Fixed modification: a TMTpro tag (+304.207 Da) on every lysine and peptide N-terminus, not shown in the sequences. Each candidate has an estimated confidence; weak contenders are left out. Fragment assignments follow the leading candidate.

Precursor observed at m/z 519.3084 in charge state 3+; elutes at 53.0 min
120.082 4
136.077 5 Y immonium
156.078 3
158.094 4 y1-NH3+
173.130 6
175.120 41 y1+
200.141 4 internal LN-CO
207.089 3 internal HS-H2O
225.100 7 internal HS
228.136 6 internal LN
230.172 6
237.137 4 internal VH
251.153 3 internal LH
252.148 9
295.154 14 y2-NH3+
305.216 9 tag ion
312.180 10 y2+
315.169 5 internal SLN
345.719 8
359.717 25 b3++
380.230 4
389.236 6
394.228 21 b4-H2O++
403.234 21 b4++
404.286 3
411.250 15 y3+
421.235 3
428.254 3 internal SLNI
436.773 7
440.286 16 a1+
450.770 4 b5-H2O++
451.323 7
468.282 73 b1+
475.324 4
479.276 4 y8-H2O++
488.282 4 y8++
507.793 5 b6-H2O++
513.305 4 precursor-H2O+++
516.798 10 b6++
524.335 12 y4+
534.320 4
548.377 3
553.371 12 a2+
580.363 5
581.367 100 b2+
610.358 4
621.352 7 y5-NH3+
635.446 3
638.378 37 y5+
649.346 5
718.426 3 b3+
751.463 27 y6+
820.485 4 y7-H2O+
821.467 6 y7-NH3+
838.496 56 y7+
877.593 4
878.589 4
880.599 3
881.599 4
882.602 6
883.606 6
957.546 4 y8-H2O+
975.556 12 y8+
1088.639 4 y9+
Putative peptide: YLHSLNIVHR [99%]
Mods: only the fixed ones
Elemental formula: C65[13C]7H115N19[15N]2O17
Theoretical neutral mass: 1554.8955 Da
Mass error: +5.0 ppm
Explained intensity: 83%
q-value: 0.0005
Protein's organism: Mus musculus
Precursor neutral mass: 1554.903 Da

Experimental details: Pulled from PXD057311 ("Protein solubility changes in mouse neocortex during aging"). Species of origin: Mus musculus. Recorded for this sample: run type: fraction series; material: neocortex; fraction: basic pH fraction 20. The enzyme used for digestion was trypsin. MS2 spectra: HCD, acquired on Orbitrap Exploris 480.